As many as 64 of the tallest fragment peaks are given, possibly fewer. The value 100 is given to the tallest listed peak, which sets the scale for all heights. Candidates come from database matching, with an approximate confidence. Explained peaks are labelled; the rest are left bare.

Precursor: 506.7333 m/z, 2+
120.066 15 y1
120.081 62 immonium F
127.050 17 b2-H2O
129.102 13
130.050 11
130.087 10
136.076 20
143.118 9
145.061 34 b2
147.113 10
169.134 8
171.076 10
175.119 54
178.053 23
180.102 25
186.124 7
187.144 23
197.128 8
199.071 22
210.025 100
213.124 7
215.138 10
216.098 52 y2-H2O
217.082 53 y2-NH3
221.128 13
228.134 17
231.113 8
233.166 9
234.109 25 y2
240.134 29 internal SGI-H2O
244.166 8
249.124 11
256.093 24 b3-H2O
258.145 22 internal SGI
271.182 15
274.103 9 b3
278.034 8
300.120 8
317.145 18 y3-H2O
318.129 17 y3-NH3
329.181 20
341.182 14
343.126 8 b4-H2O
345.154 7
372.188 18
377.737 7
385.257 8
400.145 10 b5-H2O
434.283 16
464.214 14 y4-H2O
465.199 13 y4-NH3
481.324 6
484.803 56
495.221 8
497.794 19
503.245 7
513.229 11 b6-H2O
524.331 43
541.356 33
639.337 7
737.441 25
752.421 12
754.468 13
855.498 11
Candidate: GSESGIFTNT 0.75; or something unlisted 0.25
Precursor neutral mass: 1011.452 Da

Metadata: The sample analysed here came from Homo sapiens. Conditions of this sample: material: cord blood serum; clinical group: HLA-conferred type 1 diabetes risk; time: birth. Proteins were proteolysed with trypsin. Spectra were acquired by HCD fragmentation; the instrument was Q Exactive HF.